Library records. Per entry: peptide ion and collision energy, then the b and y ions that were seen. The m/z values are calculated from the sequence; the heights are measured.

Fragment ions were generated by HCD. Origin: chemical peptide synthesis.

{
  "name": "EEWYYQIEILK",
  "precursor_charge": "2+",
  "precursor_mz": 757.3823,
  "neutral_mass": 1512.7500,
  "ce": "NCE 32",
  "mass": [147.113,259.092,260.197,373.281,445.172,453.768,502.324,608.235,615.408,628.340,743.466,771.298,899.357,906.529,1012.441,1069.593,1141.484,1255.672],
  "height": [21,47,26,24,23,1,35,5,34,1,40,1,1,100,1,55,1,17],
  "label": ["y1","b2","y2","y3","b3","y7^2","y4","b4","y5","y9^2","y6","b5","b6","y7","b7","y8","b8","y9"]
}

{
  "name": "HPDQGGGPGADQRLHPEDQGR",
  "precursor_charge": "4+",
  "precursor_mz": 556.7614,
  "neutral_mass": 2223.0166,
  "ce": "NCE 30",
  "mass": [175.119,235.119,268.117,296.627,325.138,350.146,351.164,360.199,373.664,402.175,412.546,474.568,475.226,476.236,478.204,493.575,508.575,525.926,535.226,544.933,582.947,583.940,592.247,604.269,618.316,622.282,625.633,637.287,649.269,663.976,664.968,675.829,693.829,696.326,701.321,711.348,739.858,762.359,788.385,803.343,816.896,838.380,845.406,873.917,875.406,989.407],
  "height": [2,33,3,2,2,3,100,11,2,4,45,2,10,2,2,4,12,32,3,13,8,3,5,7,12,7,8,3,20,32,9,11,13,57,20,9,19,40,11,3,4,2,5,9,2,8],
  "label": ["y1","b2","b5^2","b6^2","b7^2","b3","y6^2","y3","b8^2","b9^2","y10^3","y12^3","y4","y8^2","b4","y13^3","b15^3","y14^3","b5","y15^3","y17^3","b17^3","b6","y5","y10^2","b18^3","y18^3","b13^2","b7","y19^3","b19^3","y11^2","b14^2","y20^3","y6","y12^2","y13^2","b15^2","y14^2","b9","y15^2","y7","y16^2","y17^2","b17^2","b11"]
}

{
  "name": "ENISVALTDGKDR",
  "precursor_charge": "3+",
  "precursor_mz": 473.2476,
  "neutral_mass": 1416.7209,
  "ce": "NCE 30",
  "mass": [175.119,238.135,244.093,290.146,295.648,346.172,357.177,402.714,418.241,438.233,475.262,487.767,531.283,587.825,590.289,691.337,804.421,875.458,974.527,1061.559],
  "height": [22,8,36,5,4,29,1,41,1,100,38,51,85,16,40,98,38,55,3,6],
  "label": ["y1","y4^2","b2","y2","y5^2","y6^2","b3","y7^2","y3","y8^2","y4","y9^2","y10^2","y11^2","y5","y6","y7","y8","y9","y10"]
}